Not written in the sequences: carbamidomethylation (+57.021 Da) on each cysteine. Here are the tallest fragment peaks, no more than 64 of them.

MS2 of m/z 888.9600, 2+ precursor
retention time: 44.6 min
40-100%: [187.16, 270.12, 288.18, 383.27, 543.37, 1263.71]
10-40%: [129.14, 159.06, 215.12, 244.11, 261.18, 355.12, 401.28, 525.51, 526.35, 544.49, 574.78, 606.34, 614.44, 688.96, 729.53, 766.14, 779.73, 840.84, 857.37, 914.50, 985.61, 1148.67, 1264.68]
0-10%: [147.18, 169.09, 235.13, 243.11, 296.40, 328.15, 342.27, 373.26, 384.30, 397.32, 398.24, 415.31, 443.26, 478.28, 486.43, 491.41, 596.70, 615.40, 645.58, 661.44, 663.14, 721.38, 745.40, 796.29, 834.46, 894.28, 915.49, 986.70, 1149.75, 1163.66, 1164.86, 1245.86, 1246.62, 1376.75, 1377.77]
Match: SVTIIDYAGKDAPGQNK (99%)
Modified residues: none; Monoisotopic mass: 1775.9054 Da; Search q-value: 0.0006; Order taken from the database: S1-V2, P13-Q15
Annotated peaks:
mz,ion
543.37,y5
270.12,b3-H2O
187.16,b2
288.18,b3
383.27,b4-H2O
1263.71,y12
614.44,y6
985.61,y10
914.50,y9
159.06,a2
1148.67,y11
401.28,b4
544.49,y5 M+1
526.35,y5-NH3
261.18,y2
729.53,y7
244.11,y2-NH3
129.14,y1-H2O
1264.68,y12 M+1
688.96,y13++
857.37,y8
574.78,y11++
1376.75,y13
373.26,a4
986.70,y10 M+1
384.30,b4-H2O M+1
1149.75,y11 M+1
1246.62,y12-NH3
915.49,y9 M+1
615.40,y6 M+1
147.18,y1
169.09,b2-H2O
1163.66,b11
486.43,a5
1377.77,y13 M+1
745.40,y14++

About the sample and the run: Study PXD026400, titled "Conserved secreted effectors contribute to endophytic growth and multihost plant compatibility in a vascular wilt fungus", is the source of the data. The sample was prepared from Fusarium oxysporum f. sp. lycopersici 4287. Experimental condition: strain: 4287; extract: secreted proteins, 3 kDa cutoff concentrate, in-gel trypsin digest. Protease: trypsin. MS used: LTQ Orbitrap Elite. MS2 resolution: low (0.5 m/z tolerance).